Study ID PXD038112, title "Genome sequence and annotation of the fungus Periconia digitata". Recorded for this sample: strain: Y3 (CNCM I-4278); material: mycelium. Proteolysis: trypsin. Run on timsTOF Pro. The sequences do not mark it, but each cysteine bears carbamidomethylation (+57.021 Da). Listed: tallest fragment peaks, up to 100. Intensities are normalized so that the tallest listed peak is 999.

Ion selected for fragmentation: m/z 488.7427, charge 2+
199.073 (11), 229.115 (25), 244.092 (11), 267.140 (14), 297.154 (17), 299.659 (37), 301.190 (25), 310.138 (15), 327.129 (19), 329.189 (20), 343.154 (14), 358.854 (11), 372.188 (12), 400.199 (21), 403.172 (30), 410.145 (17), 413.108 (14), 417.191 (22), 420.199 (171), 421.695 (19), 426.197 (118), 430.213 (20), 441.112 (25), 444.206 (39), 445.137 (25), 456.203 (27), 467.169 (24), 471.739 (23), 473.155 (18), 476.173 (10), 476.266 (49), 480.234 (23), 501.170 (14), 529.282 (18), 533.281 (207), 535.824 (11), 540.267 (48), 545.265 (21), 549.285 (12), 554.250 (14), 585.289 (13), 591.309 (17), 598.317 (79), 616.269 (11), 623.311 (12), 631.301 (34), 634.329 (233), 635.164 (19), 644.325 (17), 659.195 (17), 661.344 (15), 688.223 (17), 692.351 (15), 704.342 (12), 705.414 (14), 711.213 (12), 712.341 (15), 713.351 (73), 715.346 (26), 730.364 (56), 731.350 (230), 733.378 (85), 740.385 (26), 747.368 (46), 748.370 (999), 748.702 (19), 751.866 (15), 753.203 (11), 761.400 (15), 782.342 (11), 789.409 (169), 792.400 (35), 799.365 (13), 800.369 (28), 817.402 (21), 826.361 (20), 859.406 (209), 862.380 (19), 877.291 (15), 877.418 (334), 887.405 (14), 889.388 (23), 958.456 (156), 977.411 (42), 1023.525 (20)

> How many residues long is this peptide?
Residues: 9.

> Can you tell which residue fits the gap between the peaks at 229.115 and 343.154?
Observed difference: 114.039. Matching residue: asparagine (N). Residue mass: 114.043.

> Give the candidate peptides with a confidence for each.
- VENTLGGMR, high, 99%

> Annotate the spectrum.
420.199 (y4) | 533.281 (y5) | 634.329 (y6) | 748.370 (y7) | 877.418 (y8) | 229.115 (b2) | 343.154 (b3) | 444.206 (b4) | 403.172 (y4-NH3) | 730.364 (y7-H2O) | 731.350 (y7-NH3) | 859.406 (y8-H2O) | 426.197 (b4-H2O) | 540.267 (b5-NH3) | 480.234 (prec-NH3++) | 244.092 (internal-EN)

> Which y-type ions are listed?
y4, y5, y6, y7 and y8.

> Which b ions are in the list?
b2, b3 and b4.